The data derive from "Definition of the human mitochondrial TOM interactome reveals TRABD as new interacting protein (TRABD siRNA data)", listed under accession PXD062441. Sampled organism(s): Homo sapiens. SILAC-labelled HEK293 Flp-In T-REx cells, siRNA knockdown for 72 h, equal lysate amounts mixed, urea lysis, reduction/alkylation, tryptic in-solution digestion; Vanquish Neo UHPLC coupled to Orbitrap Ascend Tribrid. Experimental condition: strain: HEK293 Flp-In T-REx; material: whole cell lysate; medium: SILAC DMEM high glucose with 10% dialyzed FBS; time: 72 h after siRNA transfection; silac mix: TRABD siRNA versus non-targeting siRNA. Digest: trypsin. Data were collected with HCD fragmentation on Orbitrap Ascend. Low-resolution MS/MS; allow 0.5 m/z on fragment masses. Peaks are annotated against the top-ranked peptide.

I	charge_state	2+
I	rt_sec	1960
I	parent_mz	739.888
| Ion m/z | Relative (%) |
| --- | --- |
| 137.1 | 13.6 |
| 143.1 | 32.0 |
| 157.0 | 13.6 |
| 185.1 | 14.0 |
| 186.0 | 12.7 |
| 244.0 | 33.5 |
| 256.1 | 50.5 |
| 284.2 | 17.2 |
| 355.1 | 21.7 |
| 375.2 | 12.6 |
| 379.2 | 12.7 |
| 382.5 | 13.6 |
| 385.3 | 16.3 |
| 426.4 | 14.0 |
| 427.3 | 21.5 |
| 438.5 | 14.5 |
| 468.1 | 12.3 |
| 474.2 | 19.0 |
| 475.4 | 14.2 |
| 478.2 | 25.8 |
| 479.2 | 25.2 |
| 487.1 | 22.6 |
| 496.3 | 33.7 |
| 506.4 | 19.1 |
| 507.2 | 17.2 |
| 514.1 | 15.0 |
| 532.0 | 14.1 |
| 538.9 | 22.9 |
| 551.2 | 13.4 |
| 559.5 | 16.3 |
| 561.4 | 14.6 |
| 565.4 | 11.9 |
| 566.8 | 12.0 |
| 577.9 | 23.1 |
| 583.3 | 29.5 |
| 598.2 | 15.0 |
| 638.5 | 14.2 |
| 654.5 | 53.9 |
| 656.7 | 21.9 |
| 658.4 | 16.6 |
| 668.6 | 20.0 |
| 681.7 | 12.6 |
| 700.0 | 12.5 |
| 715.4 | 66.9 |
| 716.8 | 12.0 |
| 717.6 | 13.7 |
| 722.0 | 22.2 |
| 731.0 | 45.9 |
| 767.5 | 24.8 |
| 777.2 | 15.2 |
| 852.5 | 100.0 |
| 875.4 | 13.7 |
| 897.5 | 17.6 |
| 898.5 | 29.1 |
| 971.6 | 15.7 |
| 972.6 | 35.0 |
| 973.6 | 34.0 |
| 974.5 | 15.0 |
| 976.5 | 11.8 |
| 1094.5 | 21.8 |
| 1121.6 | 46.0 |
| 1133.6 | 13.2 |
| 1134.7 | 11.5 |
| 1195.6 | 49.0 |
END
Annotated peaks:
- 658.4: y(8)
- 715.4: y(9)
- 852.5: y(10)
- 1094.5: y(12)
- 1195.6: y(13)
- 284.2: b(2)
- 385.3: b(3)
- 514.1: b(4)
- 157.0: y(1)-H2O
- 583.3: y(7)-H2O
- 496.3: b(4)-H2O
- 143.1: a(1)
- 256.1: a(2)
- 731.0: precursor-H2O++
Best candidate: [Carbamidomethyl]-LLTEIHGGAGGPSGR
How sure: 70%
Also possible: -
Measured neutral mass: 1477.761 Da